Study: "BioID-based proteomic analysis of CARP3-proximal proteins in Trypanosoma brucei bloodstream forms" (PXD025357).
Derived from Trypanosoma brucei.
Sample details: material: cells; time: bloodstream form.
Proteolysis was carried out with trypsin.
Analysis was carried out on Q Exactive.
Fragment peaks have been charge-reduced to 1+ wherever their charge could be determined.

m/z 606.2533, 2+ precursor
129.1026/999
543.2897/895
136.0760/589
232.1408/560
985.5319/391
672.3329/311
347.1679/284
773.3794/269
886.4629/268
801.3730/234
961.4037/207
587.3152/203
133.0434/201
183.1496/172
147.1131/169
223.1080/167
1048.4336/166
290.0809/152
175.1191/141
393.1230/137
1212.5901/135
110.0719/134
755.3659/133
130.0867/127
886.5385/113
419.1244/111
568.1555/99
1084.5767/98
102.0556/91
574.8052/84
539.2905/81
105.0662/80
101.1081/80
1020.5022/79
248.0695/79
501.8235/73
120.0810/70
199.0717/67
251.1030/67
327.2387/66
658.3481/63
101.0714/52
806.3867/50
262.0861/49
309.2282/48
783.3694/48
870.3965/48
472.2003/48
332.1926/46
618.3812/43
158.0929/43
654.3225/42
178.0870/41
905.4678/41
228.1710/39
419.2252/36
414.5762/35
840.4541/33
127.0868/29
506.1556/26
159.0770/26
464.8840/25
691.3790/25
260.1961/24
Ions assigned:
543.2897	y5+
136.0760	Y immonium
232.1408	y2+
672.3329	y6+
347.1679	y3+
801.3730	y7+
961.4037	y8+
133.0434	C(cam) immonium
223.1080	a2+
1048.4336	y9+
290.0809	internal-C[Carbamidomethyl]E
175.1191	y1+
393.1230	b3-H2O+
419.1244	internal-C[Carbamidomethyl]EE
102.0556	E immonium
248.0695	internal-SC[Carbamidomethyl]
251.1030	b2+
262.0861	internal-C[Carbamidomethyl]E-CO
783.3694	y7-H2O+
472.2003	y8-H2O++
158.0929	y1-NH3+
654.3225	y6-H2O+
506.1556	internal-SC[Carbamidomethyl]EE
Hits:
1. YSC[Carbamidomethyl]EEPVN[Deamidated]GR - confident, 99%
Error: -0.3 ppm
Share of listed intensity explained: 50%
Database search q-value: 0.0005
Protein: Vacuolar sorting-associated protein-like, putative (Tb11.01.1770, Q383S8)
Measured neutral mass: 1210.492 Da
Stretches of unproven order: P6-V7